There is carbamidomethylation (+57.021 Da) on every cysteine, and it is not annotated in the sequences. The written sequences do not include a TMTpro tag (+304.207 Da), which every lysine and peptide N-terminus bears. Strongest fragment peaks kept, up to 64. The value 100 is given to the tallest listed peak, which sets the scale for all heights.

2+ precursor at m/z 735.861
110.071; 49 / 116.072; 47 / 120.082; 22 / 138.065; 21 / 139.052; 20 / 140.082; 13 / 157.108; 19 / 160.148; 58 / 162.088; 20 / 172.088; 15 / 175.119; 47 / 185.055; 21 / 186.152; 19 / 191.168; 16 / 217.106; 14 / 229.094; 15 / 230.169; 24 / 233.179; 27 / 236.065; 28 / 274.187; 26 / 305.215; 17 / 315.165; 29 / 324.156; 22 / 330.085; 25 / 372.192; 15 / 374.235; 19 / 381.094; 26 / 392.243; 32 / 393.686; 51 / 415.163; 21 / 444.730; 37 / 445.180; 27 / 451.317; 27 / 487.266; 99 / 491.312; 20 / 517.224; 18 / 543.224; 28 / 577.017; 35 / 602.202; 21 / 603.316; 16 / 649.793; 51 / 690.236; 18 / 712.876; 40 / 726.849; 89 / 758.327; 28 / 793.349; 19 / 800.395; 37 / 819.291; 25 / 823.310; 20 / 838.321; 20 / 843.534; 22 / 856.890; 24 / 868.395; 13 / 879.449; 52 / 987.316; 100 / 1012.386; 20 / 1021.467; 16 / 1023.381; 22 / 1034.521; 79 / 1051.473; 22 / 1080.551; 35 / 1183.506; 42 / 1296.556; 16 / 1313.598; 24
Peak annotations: [(120.082, "Imm-F"), (157.108, "y1-H2O+"), (175.119, "y1+"), (305.215, "cleaved tag"), (392.243, "a1+"), (603.316, "y5+"), (726.849, "precursor-H2O++"), (868.395, "b5+"), (1051.473, "y9+"), (1183.506, "b8+")]
Candidate: DGDEFNNSIR
Est. probability: 98%
Modified residues: only the fixed ones
Monoisotopic mass: 1469.7071 Da
Bonds covered: 4 of 9
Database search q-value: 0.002
Source protein: Dedicator of cytokinesis protein 5 (DOCK5, Q9H7D0)
Organism: Homo sapiens
Order not fixed by the main ion series: G2-F5, N6-S8

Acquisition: The sample material stems from Homo sapiens. Conditions of this sample: run type: fraction series; material: spinal cord tissue; extract: high-pH reversed-phase peptide fraction; fraction: 25. The digesting enzyme was trypsin. Fragmentation: HCD; instrument: Orbitrap Astral.